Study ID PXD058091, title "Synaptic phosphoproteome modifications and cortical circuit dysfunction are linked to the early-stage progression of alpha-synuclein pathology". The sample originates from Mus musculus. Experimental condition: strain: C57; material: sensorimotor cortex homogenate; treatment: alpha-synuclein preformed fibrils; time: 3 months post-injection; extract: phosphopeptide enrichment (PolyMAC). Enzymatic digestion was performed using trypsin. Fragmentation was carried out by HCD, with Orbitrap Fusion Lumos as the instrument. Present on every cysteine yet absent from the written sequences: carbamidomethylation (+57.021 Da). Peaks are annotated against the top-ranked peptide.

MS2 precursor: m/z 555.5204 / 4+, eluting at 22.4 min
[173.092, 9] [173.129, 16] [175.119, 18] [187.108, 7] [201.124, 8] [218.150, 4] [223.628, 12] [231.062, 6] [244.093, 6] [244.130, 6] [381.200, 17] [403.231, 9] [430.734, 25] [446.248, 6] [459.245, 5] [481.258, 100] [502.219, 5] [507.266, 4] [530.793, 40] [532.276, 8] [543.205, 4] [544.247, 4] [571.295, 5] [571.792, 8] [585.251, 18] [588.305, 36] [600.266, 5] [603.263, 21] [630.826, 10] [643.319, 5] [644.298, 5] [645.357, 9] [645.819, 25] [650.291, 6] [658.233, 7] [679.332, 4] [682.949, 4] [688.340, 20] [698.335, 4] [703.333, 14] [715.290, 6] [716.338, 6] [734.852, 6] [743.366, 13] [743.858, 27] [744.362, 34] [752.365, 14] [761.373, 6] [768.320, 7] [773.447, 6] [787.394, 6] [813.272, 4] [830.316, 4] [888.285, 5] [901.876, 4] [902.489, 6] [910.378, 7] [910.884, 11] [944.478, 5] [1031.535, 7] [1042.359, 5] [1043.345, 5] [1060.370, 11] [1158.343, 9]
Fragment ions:
218.150 y2
403.231 y5
532.276 y6
645.357 y7
773.447 y8
902.489 y9
1031.535 y10
630.826 y12(2+)
688.340 y13(2+)
752.365 y14(2+)
244.130 b2
502.219 b4
603.263 b5
716.338 b6
644.298 b17(3+)
201.124 y2-17
507.266 y10-18(2+)
571.295 y11-18(2+)
571.792 y11-17(2+)
679.332 y13-18(2+)
743.366 y14-18(2+)
743.858 y14-17(2+)
585.251 b5-18
698.335 b6-18
650.291 b11-18(2+)
244.093 int EGG
744.362 y14-17(2+) M+1
Possible sequences:
1. DKEETIQDTQEEKLEGGAAK | 0.90
Modified residues: none
Molecular formula: C91H151N25O39
Theoretical neutral mass: 2218.0601 Da
Mass error: -3.4 ppm
Bond coverage: 14 of 19
Species: Mus musculus
Neutral mass: 2218.052 Da
Order taken from the database: D1-K2, T9-Q10, A19-K20